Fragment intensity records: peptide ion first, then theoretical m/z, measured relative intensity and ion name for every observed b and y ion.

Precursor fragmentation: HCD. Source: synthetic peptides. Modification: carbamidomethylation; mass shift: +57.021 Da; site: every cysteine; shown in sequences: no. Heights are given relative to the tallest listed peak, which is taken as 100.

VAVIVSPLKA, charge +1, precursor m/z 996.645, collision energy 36
171.113	48	b2
218.150	45	y2
270.181	100	b3
331.234	7	y3
383.265	33	b4
428.287	32	y4
482.334	3	b5
515.319	16	y5

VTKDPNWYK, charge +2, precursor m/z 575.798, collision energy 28
147.113	21	y1
201.123	19	b2
310.176	12	y2
329.218	3	b3
421.214	2	b7 2+
444.245	30	b4
475.740	51	y7 2+
496.255	8	y3
526.264	60	y8 2+
610.298	4	y4
655.341	3	b6
707.351	100	y5
822.378	60	y6
841.420	9	b7
950.473	55	y7
1051.521	18	y8

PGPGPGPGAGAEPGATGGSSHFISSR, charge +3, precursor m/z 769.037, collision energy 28
155.081	13	b2
175.119	3	y1
252.134	2	b3
262.151	3	y2
309.156	27	b4
349.183	14	y3
373.701	9	y6 2+
406.208	3	b5
417.217	5	y7 2+
460.733	5	y8 2+
462.267	11	y4
463.230	8	b6
489.244	8	y9 2+
517.754	18	y10 2+
560.283	1	b7
568.278	28	y11 2+
603.797	8	y12 2+
609.336	15	y5
617.304	2	b8
632.307	3	y13 2+
680.834	100	y14 2+
688.341	12	b9
745.355	11	y15 2+
745.363	11	b10
746.394	12	y6
809.384	7	y17 2+
816.400	14	b11
833.426	10	y7
844.903	2	y18 2+
848.887	7	b21 2+
873.414	2	y19 2+
920.458	6	y8
921.940	14	y20 2+
922.422	15	b22 2+
945.442	56	b12
950.451	4	y21 2+
977.480	11	y9
978.964	5	b23 2+
998.977	15	y22 2+
1022.480	1	b24 2+
1027.488	3	y23 2+
1034.501	27	y10
1099.517	6	b14
1135.549	18	y11
1170.554	8	b15
1206.586	2	y12
1263.608	6	y13
1271.601	2	b16
1360.660	10	y14

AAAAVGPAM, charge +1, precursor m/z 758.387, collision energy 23
214.119	2	b3
285.156	24	b4
318.148	54	y3
375.170	100	y4
384.224	56	b5
441.246	50	b6
474.238	65	y5
538.298	7	b7
545.275	15	y6
609.336	30	b8
616.312	11	y7

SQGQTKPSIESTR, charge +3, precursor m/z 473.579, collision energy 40
175.119	21	y1
216.098	17	b2
273.119	3	b3
276.167	2	y2
363.199	16	y3
395.209	7	y7 2+
459.256	6	y8 2+
492.241	18	y4
602.320	5	y11 2+
605.325	8	y5
692.357	18	y6
789.410	100	y7
917.505	8	y8
1018.553	11	y9

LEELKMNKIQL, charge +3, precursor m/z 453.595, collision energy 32
132.102	100	y1
243.134	98	b2
260.160	38	y2
372.177	23	b3
437.763	46	y7 2+
494.305	23	y8 2+
550.313	24	b9 2+
558.826	22	y9 2+
614.342	30	b10 2+
623.347	38	y10 2+
746.423	42	y6

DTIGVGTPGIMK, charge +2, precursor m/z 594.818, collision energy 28
147.113	11	y1
217.082	27	b2
278.153	10	y2
330.166	7	b3
387.187	45	b4
401.728	2	y8 2+
486.256	11	b5
486.781	12	y10 2+
543.277	2	b6
545.312	35	y5
644.325	1	b7
646.359	10	y6
703.381	100	y7
802.449	19	y8
859.471	95	y9
911.483	2	b10
972.555	9	y10

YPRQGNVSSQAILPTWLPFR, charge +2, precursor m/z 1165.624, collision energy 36
175.119	100	y1
417.224	26	b3
419.240	67	y3
545.283	28	b4
594.791	50	b11 2+
916.504	83	y7
989.480	25	b9
1029.588	54	y8
1035.566	26	y18 2+
1301.660	44	b12
1414.744	34	b13
1515.832	53	y13

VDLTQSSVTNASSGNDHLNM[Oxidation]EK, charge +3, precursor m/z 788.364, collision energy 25
147.113	6	y1
215.103	15	b2
328.187	13	b3
429.234	17	b4
537.234	7	y4
537.238	7	y9 2+
557.293	10	b5
624.270	12	y11 2+
644.325	5	b6
659.788	5	y12 2+
716.810	11	y13 2+
731.357	4	b7
767.334	35	y14 2+
787.377	3	y6
816.868	19	y15 2+
860.384	60	y16 2+
903.900	100	y17 2+
967.929	51	y18 2+
1018.453	56	y19 2+
1073.468	6	y9
1074.995	12	y20 2+
1132.508	8	y21 2+
1203.585	3	b12
1247.532	6	y11
1318.569	5	y12

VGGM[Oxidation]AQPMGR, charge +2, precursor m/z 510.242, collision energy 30
157.097	6	b2
175.119	8	y1
214.119	10	b3
232.140	10	y2
361.154	10	b4
363.181	5	y3
403.686	2	y7 2+
432.191	3	b5
460.234	100	y4
560.250	5	b6
588.292	17	y5
659.329	38	y6
863.386	7	y8
920.408	25	y9

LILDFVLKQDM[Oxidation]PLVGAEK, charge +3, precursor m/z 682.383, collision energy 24
147.113	1	y1
227.175	40	b2
276.155	1	y2
340.259	5	b3
347.193	1	y3
357.213	3	y7 2+
404.214	4	y4
430.731	1	y8 2+
455.286	4	b4
488.244	1	y9 2+
503.282	3	y5
535.834	1	b9 2+
552.274	1	y10 2+
593.348	2	b10 2+
602.355	2	b5
616.321	8	y11 2+
666.865	2	b11 2+
672.863	14	y12 2+
701.423	3	b6
713.419	12	y7
722.397	11	y13 2+
771.934	1	b13 2+
795.932	18	y14 2+
814.507	1	b7
853.445	32	y15 2+
860.455	2	y8
909.987	100	y16 2+
942.602	1	b8
966.529	4	y17 2+
975.482	1	y9
1070.661	1	b9
1103.540	2	y10
1185.688	1	b10
1231.635	1	y11
1332.723	1	b11
1344.719	1	y12

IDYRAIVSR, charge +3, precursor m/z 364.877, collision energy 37
175.119	47	y1
229.118	2	b2
262.151	15	y2
351.224	8	y6 2+
361.219	25	y3
416.240	1	b7 2+
432.756	100	y7 2+
459.756	4	b8 2+
474.303	21	y4
490.270	19	y8 2+
545.341	64	y5
548.283	3	b4
619.320	17	b5

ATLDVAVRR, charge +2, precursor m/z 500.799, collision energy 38
173.092	30	b2
175.119	62	y1
251.166	6	y4 2+
286.176	1	b3
300.701	100	y5 2+
331.220	3	y2
358.214	10	y6 2+
401.203	14	b4
414.756	23	y7 2+
430.288	6	y3
465.280	22	y8 2+
500.271	3	b5
571.309	2	b6
600.394	14	y5
670.377	1	b7
715.421	15	y6
826.478	4	b8
828.505	8	y7
929.553	1	y8